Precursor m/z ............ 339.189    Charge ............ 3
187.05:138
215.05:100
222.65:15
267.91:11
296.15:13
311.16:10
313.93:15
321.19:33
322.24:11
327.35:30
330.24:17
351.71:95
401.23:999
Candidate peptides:
- DVVEEIRR 90%
Molecular formula: C42H74N14O15
Monoisotopic mass: 1014.5458 Da
Share of listed intensity explained: 90%
Bond coverage: 2 of 7
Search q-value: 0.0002
From protein: Uncharacterized protein (NWMN_1820, A0A0H3KHI4)
Protein positions: 61-68
Organism: Staphylococcus aureus
Measured neutral mass: 1014.545 Da
Identified fragments: 401.23 -> y6^2+ | 187.05 -> a2 | 215.05 -> b2 | 351.71 -> y5^2+

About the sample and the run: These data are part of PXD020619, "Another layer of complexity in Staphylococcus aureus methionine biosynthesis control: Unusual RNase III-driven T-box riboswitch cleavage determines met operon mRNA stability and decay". Organism of origin: Staphylococcus aureus subsp. aureus str. Newman. Enzyme: trypsin. Fragmentation type: CID. Fragments were measured at unit resolution, so match them within 0.5 m/z.